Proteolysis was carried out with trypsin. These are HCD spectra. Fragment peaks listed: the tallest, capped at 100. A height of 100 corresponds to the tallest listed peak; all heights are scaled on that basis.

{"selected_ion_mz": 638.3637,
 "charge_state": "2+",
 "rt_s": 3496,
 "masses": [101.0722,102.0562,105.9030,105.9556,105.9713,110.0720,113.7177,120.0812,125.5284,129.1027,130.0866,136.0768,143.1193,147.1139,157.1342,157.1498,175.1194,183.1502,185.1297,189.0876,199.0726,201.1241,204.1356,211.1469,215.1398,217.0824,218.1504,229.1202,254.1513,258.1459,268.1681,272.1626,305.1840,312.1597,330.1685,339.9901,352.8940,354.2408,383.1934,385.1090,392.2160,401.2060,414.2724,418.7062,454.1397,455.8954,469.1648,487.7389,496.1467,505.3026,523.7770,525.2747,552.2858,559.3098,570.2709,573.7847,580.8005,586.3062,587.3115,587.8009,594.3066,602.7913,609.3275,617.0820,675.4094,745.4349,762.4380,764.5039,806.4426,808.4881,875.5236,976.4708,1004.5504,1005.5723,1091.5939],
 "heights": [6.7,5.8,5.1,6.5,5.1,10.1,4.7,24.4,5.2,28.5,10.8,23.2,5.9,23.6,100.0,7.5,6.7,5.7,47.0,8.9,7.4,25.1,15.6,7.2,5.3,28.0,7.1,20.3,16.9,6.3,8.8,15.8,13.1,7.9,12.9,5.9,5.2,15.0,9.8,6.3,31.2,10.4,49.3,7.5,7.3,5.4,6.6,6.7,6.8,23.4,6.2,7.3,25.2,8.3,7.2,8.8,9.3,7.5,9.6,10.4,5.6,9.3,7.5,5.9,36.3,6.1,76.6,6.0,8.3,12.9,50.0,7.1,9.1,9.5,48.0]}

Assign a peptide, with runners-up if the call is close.
ALSELSGLISSAK, very high, 99%

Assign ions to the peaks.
[(102.0562, "immonium E"), (129.1027, "y1-H2O"), (130.0866, "y1-NH3"), (147.1139, "y1"), (157.1342, "a2"), (185.1297, "b2"), (189.0876, "int. SE-CO"), (199.0726, "int. SE-H2O"), (201.1241, "y2-NH3"), (217.0824, "int. SE"), (218.1504, "y2"), (254.1513, "b3-H2O"), (258.1459, "int. LSG"), (272.1626, "b3"), (305.1840, "y3"), (312.1597, "int. LSE-H2O"), (330.1685, "int. LSE"), (383.1934, "b4-H2O"), (392.2160, "y4"), (401.2060, "b4"), (505.3026, "y5"), (675.4094, "y7"), (762.4380, "y8"), (875.5236, "y9"), (1091.5939, "y11")]

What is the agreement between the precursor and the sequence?
m/z calculated: 638.3614. Resulting error: +3.7 ppm.